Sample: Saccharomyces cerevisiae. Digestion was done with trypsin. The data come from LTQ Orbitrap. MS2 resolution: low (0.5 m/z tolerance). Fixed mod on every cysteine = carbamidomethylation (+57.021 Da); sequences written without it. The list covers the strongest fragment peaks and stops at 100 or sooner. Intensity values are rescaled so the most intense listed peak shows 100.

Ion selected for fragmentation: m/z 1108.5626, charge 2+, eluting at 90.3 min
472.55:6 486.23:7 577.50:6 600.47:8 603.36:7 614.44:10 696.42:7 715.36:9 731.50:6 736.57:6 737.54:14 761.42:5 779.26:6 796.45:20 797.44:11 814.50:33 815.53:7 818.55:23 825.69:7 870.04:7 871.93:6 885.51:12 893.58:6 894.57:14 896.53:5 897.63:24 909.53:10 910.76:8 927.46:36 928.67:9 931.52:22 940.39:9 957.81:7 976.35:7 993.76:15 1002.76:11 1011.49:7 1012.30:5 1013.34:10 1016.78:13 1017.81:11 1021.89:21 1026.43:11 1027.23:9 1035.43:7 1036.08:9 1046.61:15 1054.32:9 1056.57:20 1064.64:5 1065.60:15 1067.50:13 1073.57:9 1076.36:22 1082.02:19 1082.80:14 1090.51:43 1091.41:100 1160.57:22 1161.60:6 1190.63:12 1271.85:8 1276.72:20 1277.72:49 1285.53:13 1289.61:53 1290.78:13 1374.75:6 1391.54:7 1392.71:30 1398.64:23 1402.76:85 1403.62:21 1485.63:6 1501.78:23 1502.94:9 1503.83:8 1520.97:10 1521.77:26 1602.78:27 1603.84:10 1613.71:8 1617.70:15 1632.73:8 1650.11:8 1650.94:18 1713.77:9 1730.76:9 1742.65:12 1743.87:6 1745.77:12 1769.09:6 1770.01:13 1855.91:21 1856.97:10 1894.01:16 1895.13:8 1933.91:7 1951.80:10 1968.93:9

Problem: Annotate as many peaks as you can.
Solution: {"1402.76": "y12", "1289.61": "y11", "927.46": "b8", "814.50": "b7", "1602.78": "y14", "1501.78": "y13", "1398.64": "b12", "818.55": "y7", "1160.57": "y10", "931.52": "y8", "1403.62": "y12 isotope", "1855.91": "b16", "796.45": "b7-H2O", "1056.57": "b9", "1894.01": "y16", "1046.61": "y9", "1285.53": "b11", "1290.78": "y11 isotope", "1742.65": "b15", "797.44": "b7-H2O isotope", "1856.97": "b16 isotope", "1603.84": "y14 isotope", "909.53": "b8-H2O", "1502.94": "y13 isotope", "715.36": "b6", "1968.93": "b17", "1730.76": "y15", "1613.71": "b14", "1895.13": "y16 isotope", "603.36": "y5", "815.53": "b7 isotope", "1011.49": "y17++", "486.23": "b4", "871.93": "b15++", "731.50": "y6", "1485.63": "b13", "1161.60": "y10 isotope"}

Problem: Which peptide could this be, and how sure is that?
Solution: GHQYQTVIENDISQEILTK
Probability: 99%

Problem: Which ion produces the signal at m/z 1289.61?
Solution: m/z 1289.61 is labelled y11, which refers to the last 11 residues (ENDISQEILTK), charge 1+.

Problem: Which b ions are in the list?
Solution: b4, b6, b7, b8, b9, b11, b12, b13, b14, b15, b16 and b17.